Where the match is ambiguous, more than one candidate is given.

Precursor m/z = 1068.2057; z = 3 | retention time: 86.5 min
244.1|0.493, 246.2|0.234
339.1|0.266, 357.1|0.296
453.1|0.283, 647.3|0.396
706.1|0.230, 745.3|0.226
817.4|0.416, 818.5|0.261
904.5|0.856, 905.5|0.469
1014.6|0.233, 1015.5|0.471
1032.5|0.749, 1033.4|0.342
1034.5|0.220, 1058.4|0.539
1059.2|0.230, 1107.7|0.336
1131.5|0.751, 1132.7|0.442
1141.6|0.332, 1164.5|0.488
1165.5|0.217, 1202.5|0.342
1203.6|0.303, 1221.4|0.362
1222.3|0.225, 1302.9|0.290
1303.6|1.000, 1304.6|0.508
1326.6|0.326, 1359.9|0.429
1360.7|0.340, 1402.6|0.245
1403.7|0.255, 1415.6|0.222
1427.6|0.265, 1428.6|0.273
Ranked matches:
#1 ENLQNYNLVTDTPLYVTAVQSGINASEVK plus a sodium ion in place of a proton (+21.982 Da), site not determined (prob. 90%)
Source protein: Nebulin (NEB, P20929) | Taxon: Homo sapiens | Neutral mass: 3201.595 Da
Matched peaks: 246.2 y2+ | 647.3 y6+ | 817.4 y8+ | 904.5 y9+ | 453.1 y9++ | 1032.5 y10+ | 1131.5 y11+ | 1202.5 y12+ | 1303.6 y13+ | 1402.6 y14+ | 1058.4 y20++ | 1107.7 y21++ | 1164.5 y22++ | 1221.4 y23++ | 1302.9 y24++ | 1359.9 y25++ | 244.1 b2+ | 357.1 b3+ | 1427.6 b12+ | 1015.5 y10-NH3+ | 339.1 b3-H2O+ | 745.3 b6-NH3+ | 1326.6 b11+ or b24-H2O++ | 818.5 y8+ M+1 | 905.5 y9+ M+1 | 1033.4 y10+ M+1 | 1132.7 y11+ M+1 | 1203.6 y12+ M+1 | 1304.6 y13+ M+1 | 1403.7 y14+ M+1 | 1428.6 b12+ M+1

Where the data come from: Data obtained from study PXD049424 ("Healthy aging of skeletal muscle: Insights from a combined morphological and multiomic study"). Species sampled: Homo sapiens. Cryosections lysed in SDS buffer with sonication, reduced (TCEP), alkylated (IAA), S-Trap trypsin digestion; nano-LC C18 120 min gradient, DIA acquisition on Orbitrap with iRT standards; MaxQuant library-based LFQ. The sample: material: skeletal muscle biopsy; clinical group: healthy (no neuromuscular disorder); extract: whole tissue protein lysate, tryptic digest. For digestion, trypsin was used. The peptide ions were fragmented by HCD; the mass spectrometer was Orbitrap Fusion Lumos. Fragment m/z values are accurate only to about 0.5.